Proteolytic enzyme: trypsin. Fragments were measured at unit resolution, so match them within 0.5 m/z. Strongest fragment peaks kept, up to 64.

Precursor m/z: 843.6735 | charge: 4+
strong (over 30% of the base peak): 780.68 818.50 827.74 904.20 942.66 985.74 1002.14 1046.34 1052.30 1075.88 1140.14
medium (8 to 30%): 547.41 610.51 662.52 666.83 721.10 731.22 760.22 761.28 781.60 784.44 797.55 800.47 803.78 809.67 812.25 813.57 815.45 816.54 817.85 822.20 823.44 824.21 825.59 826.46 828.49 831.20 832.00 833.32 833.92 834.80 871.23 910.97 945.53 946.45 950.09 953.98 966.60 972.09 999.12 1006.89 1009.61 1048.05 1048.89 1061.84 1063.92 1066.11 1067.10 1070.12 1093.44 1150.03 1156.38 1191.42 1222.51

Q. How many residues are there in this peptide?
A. Residue count: 30.

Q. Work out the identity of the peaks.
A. 818.50: y8 | 946.45: y9 | 1093.44: y10 | 1222.51: y11 | 610.51: b11(2+) | 666.83: b12(2+) | 945.53: b17(2+) | 1002.14: b18(2+) | 1140.14: b20(2+) | 904.20: b24(3+) | 942.66: b25(3+) | 985.74: b26(3+) | 1052.30: b28(3+) | 547.41: y5 or y10(2+) | 1075.88: b19(2+) or b29(3+)

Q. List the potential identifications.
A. GKGSVEYWIAQIKPGQM[+15.9949]LFEM[+15.9949]QGVDETVAK
Confidence: near certain

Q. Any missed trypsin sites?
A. Number missed: 1, directly after K2.